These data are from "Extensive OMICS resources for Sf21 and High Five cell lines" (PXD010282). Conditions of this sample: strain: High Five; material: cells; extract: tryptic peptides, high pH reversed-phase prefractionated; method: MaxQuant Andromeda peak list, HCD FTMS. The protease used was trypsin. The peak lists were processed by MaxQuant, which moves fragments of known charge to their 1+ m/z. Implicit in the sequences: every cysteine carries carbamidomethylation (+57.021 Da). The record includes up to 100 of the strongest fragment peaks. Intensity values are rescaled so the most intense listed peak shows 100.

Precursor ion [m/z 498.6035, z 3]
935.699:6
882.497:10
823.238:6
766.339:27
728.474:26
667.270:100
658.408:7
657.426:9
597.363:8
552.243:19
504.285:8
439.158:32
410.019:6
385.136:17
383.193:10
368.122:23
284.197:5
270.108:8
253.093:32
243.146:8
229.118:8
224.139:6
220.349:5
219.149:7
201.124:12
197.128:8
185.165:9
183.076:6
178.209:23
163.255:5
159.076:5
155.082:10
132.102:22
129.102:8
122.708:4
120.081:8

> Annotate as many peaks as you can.
- b6, 667.270
- b2, 253.093
- b4, 439.158
- b7, 766.339
- y7, 728.474
- b3, 368.122
- y1, 132.102
- b5, 552.243
- internal LD-CO, 201.124
- y6, 657.426
- internal LD, 229.118
- internal NK, 243.146
- y3-H2O, 284.197

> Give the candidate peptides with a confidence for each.
DHDALDVANKIGII (99%)

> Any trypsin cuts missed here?
1 missed: after K10.

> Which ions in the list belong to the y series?
y1, y6 and y7.